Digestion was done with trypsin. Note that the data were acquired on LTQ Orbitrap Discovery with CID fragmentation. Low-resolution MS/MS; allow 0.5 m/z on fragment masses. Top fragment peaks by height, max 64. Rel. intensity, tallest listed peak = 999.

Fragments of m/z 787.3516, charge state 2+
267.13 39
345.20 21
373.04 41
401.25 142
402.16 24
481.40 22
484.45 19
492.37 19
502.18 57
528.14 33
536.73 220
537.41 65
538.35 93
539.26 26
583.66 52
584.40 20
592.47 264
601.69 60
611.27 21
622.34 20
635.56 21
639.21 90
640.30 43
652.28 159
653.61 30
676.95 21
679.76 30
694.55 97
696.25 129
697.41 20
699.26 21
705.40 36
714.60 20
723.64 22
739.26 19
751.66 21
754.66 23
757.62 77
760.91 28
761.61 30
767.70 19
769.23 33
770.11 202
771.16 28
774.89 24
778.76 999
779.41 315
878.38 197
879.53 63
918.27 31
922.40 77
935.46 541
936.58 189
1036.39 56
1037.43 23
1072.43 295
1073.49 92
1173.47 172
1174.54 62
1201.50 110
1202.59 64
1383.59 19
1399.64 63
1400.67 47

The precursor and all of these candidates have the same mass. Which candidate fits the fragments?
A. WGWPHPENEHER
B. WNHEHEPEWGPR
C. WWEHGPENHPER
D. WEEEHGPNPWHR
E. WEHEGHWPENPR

Answer C: WWEHGPENHPER. b and y ion matches: 4 for A, 2 for B, 19 for C, 3 for D and 5 for E.

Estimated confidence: 99%
Peaks accounted for: 345.20 [a2], 373.04 [b2], 401.25 [y3], 402.16 [y3+i], 502.18 [b3], 536.73 [y9^2], 538.35 [y4], 539.26 [y4+i], 592.47 [y10-18^2], 611.27 [a4], 639.21 [b4], 640.30 [b4+i], 652.28 [y5], 694.55 [y11^2], 696.25 [b5], 697.41 [b5+i], 778.76 [p-18^2], 878.38 [y7], 879.53 [y7+i], 922.40 [b7], 935.46 [y8], 936.58 [y8+i], 1036.39 [b8], 1037.43 [b8+i], 1072.43 [y9], 1073.49 [y9+i], 1173.47 [b9], 1174.54 [b9+i], 1201.50 [y10], 1202.59 [y10+i], 1399.64 [b11], 1400.67 [b11+i]